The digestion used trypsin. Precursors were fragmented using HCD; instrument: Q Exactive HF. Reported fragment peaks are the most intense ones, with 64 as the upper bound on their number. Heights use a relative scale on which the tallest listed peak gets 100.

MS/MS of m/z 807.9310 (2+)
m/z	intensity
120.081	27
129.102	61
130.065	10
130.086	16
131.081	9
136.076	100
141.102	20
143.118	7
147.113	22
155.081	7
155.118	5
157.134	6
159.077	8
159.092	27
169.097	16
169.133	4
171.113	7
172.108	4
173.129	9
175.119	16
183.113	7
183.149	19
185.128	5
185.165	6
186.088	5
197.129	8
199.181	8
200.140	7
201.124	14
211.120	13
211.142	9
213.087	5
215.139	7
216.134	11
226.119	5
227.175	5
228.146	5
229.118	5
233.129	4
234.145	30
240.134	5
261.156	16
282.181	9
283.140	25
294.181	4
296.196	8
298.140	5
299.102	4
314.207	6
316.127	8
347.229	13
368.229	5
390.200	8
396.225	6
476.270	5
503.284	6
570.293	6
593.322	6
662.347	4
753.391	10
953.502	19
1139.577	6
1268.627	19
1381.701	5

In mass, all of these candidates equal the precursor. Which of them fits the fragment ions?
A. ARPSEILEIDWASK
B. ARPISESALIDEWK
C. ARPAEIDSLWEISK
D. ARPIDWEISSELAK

Candidate C: ARPAEIDSLWEISK.

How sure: 99%
Peak assignments: {"129.10": "y1-H2O", "130.09": "y1-NH3", "147.11": "y1", "159.09": "imm W", "211.12": "b2-NH3", "216.13": "y2-H2O", "228.15": "b2", "234.15": "y2", "298.14": "int(PAE)", "347.23": "y3", "476.27": "y4", "570.29": "b10^2", "662.35": "y5", "753.39": "b7", "953.50": "b9", "1139.58": "b10", "1268.63": "b11", "1381.70": "b12"}